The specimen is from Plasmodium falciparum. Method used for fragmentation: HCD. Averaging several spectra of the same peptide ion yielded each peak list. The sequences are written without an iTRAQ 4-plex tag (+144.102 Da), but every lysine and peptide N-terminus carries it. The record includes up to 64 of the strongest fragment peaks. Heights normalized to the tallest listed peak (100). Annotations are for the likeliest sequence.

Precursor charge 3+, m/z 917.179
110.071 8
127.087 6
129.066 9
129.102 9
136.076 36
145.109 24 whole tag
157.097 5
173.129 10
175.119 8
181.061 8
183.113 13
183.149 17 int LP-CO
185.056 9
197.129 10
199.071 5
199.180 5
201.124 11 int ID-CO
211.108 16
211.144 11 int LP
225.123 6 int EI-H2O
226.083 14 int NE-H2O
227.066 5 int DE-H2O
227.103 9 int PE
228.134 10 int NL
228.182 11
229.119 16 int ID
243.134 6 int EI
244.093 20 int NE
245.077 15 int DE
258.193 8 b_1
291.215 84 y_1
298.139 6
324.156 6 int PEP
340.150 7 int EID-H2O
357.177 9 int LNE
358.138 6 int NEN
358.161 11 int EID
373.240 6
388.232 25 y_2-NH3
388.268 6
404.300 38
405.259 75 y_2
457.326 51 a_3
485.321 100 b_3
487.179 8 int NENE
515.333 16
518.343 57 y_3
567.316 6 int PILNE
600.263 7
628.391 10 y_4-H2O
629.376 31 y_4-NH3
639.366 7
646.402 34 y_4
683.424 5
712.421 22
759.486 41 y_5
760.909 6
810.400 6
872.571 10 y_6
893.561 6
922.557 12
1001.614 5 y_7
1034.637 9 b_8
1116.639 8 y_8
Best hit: LNLPEPILNENEIDEIIQINK
Assignment confidence: 0.99
Mods: only the fixed ones
Elemental formula: C117[13C]6H205N29[15N]2O39
Share of listed intensity explained: 71%